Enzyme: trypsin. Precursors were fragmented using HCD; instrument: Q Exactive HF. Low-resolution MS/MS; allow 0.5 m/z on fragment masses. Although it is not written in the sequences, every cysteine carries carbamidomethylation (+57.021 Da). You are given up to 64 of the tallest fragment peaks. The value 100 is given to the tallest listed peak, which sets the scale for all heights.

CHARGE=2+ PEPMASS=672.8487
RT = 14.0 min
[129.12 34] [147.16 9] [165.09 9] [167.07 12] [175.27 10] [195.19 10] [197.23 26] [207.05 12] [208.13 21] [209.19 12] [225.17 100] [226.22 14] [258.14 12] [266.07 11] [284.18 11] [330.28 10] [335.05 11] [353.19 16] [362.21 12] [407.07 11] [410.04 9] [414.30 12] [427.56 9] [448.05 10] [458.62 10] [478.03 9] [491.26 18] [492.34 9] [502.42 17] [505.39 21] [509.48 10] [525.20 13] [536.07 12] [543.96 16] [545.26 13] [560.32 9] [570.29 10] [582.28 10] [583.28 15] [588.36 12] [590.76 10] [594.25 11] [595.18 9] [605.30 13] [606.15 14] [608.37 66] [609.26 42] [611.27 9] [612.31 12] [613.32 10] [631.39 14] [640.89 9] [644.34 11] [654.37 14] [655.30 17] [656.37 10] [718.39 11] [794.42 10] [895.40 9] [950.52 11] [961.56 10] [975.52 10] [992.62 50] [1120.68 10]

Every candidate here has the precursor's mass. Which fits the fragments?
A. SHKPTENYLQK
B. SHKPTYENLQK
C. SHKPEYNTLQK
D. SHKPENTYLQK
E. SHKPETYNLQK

B (SHKPTYENLQK). In terms of matched b and y ions, the counts are 10 for A, 12 for B, 9 for C, 10 for D and 10 for E.

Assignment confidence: 0.99
Identified fragments:
  129.12 y1-H2O
  147.16 y1
  197.23 a2
  207.05 b2-H2O
  225.17 b2
  258.14 y2-NH3
  353.19 b3
  502.42 y4
  631.39 y5
  794.42 y6
  895.40 y7
  975.52 y8-NH3
  992.62 y8
  1120.68 y9